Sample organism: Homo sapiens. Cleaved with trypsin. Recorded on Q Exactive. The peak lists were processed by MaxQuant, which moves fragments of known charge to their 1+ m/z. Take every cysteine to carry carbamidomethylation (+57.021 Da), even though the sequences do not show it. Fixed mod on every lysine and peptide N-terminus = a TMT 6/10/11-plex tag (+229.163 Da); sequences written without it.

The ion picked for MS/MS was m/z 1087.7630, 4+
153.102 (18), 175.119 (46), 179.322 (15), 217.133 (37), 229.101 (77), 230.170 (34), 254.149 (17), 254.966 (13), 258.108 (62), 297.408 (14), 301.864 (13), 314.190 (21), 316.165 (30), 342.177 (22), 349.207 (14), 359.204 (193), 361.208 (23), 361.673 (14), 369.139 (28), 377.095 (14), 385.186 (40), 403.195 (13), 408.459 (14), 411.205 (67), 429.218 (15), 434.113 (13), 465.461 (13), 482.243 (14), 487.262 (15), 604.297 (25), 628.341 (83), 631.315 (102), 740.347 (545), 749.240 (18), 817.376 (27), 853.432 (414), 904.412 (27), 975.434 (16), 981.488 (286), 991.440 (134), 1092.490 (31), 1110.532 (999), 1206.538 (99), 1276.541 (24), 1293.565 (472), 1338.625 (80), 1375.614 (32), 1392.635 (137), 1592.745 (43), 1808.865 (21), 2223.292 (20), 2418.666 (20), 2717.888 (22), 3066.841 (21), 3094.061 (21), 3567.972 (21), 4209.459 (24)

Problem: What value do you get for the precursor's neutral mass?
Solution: Evaluating 4 × (m/z − 1.00728) gives 4347.023 Da.

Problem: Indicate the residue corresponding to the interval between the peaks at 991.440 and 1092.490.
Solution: The difference is 101.050, which corresponds to threonine (T), residue mass 101.048.

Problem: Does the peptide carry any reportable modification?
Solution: None to report.

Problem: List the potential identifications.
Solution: MYTDIQEPMLSAAQEQFGGNPFASLVSNTSSGEGSQPSR (confidence 0.99)

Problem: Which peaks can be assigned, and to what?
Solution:
b7: 1110.532
b4: 740.347
y13: 1293.565
b5: 853.432
b6: 981.488
y3: 359.204
y14: 1392.635
y10: 991.440
y6: 631.315
y12: 1206.538
b9: 1338.625
internal PM: 229.101
internal QE: 258.108
y1: 175.119
y16: 1592.745
intact tag: 230.170
y14-NH3: 1375.614
y11: 1092.490
y6^2: 316.165
y9: 904.412
y8: 817.376
y13-NH3: 1276.541
b1: 361.208
y3-NH3: 342.177
b14: 1808.865
y4: 487.262
internal PMLS: 429.218
internal PFAS: 403.195

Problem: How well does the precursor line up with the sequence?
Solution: That is an error of -0.8 ppm, since the calculated m/z is 1087.7638.

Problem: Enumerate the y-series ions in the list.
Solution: y1, y3, y4, y6, y8, y9, y10, y11, y12, y13, y14 and y16.